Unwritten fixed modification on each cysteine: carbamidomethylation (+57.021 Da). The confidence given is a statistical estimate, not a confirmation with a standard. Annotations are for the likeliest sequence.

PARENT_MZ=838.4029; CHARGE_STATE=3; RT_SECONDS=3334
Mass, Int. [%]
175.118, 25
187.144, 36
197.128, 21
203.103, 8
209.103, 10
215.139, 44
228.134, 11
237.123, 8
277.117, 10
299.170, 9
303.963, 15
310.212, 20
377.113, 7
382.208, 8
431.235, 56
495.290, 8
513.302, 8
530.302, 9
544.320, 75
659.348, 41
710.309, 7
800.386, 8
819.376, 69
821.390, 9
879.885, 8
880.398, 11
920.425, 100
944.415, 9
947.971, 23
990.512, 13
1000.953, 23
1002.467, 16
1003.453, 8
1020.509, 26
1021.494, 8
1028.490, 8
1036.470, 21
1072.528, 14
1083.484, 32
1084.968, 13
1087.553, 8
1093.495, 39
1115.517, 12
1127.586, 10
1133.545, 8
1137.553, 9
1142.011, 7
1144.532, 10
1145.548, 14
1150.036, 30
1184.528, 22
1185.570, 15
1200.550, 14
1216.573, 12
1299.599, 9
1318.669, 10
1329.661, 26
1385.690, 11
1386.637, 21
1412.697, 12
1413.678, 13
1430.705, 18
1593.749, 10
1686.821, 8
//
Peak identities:
ion	m/z
y8	920.425
y5	544.320
y7	819.376
y4	431.235
b2	215.139
y6	659.348
y19++	1093.495
a2	187.144
y9	1083.484
y20++	1150.036
b12	1329.661
y1	175.118
y17++	1000.953
y10	1184.528
b2-H2O	197.128
y18++	1036.470
b3-H2O	310.212
b13	1430.705
y21++	1200.550
y19-NH3++	1084.968
b13-NH3	1413.678
b13-H2O	1412.697
internal-IN	228.134
b14	1593.749
b10	1127.586
y16++	944.415
internal-INA	299.170
b5	513.302
b5-H2O	495.290
y15++	879.885
internal-TCD	377.113
Candidate: LTINALERTDSDTYTCDIGQAR (99%)
Elemental formula: C103H169N31O40S
Mass error: +0.2 ppm
Bond coverage: 16 of 21
Measured neutral mass: 2512.187 Da

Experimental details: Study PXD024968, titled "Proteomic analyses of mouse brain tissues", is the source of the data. Sample origin: Mus musculus. Tissue proteins run briefly into an SDS-PAGE gel, single band excised, trypsin digested; label-free shotgun LC-MS/MS on a Q Exactive HF; Mascot search against mouse SwissProt. Protease for the digest: trypsin. Run on Q Exactive HF, fragmented with HCD.